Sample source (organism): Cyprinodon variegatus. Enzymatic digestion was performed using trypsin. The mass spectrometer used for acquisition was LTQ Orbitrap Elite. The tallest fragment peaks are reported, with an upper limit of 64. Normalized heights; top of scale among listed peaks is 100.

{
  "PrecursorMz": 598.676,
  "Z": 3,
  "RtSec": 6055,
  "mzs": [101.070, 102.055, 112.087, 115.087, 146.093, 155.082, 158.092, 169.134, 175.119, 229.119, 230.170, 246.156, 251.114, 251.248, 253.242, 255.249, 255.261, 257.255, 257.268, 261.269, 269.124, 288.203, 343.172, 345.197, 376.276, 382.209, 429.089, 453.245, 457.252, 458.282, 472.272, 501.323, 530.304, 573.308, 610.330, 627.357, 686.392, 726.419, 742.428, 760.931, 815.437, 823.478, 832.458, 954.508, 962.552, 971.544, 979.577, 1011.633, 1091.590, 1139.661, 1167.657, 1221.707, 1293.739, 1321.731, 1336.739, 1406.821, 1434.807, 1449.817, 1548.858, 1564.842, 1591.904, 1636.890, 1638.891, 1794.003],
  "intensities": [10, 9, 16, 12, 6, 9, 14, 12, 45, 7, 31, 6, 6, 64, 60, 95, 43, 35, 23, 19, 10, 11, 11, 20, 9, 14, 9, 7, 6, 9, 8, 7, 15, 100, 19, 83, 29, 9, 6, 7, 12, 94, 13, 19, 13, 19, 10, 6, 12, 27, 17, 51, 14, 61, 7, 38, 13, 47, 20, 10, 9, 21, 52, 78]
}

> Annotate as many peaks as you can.
b3	573.308
y8	823.478
y6	627.357
precursor	1794.003
b10	1321.731
y11	1221.707
y13	1449.817
y1	175.119
a11	1406.821
tag ion	230.170
b4	686.392
a8	1139.661
b1	345.197
b12	1548.858
y6-NH3	610.330
b6-NH3	954.508
b6	971.544
b8	1167.657
Imm-R-NH3	112.087
y5	530.304
a10	1293.739
y1-NH3	158.092
int(PGIN)	382.209
y9-NH3	962.552
b11	1434.807
b5	815.437
y10-NH3	1091.590
y3-NH3	343.172
y9	979.577
y7	726.419
b2	458.282
int(PG)	155.082
Imm-E	102.055
int(PGINA)	453.245
y12	1336.739
int(LD)	229.119
y2	246.156

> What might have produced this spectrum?
- (+229.16)-DLDIERPVPGINAR: 0.99

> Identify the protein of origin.
N-myc downstream regulated 1a (A0A3Q2E1Z3), residues 233 to 246; number of other genes with the same peptide: 2.